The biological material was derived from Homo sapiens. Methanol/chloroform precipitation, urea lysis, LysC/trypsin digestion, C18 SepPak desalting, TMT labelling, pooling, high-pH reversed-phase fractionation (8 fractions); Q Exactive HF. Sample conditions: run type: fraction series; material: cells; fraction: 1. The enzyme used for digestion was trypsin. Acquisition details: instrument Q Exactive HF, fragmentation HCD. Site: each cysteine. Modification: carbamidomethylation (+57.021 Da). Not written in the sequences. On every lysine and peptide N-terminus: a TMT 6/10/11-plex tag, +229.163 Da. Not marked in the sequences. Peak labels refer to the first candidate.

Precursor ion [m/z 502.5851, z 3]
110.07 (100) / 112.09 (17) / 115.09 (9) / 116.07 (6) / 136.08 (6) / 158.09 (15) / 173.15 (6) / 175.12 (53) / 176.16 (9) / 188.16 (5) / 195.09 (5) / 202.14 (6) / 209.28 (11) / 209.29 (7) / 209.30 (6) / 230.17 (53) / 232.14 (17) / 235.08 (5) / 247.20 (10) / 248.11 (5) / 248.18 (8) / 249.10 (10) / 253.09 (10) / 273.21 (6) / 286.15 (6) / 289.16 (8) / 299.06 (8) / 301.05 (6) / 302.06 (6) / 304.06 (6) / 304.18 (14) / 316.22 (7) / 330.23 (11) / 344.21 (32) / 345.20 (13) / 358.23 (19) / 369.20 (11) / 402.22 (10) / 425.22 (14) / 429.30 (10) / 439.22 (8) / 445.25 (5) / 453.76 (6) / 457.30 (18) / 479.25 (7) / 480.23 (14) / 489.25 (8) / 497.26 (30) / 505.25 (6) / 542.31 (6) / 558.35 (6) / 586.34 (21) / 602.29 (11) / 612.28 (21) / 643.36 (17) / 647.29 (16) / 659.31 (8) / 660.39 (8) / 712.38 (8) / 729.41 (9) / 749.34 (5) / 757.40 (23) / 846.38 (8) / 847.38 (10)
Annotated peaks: 110.07 is imm H, 175.12 is y1, 230.17 is tag ion, 344.21 is b1, 497.26 is y4, 757.40 is b5, 586.34 is b3, 612.28 is y5, 457.30 is b2, 112.09 is imm R-NH3, 232.14 is y2, 643.36 is b4, 158.09 is y1-NH3, 480.23 is y4-NH3, 369.20 is y3, 253.09 is int(HD), 429.30 is a2, 729.41 is a5, 439.22 is b6-NH3^2, 479.25 is y4-H2O, 316.22 is a1, 558.35 is a3, 505.25 is b7^2, 195.09 is int(HG), 749.34 is y6
Candidate sequences: {"NLEGNHDQHGR": "confident"}
Calculated monoisotopic mass: 1504.7334 Da | Error: +0.1 ppm | Explained intensity: 61% | Backbone bonds with an ion: 10 of 10 | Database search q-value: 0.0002 | Protein match: Dedicator of cytokinesis protein 7 (DOCK7, Q96N67) | Organism: Homo sapiens | Stretches of unproven order: none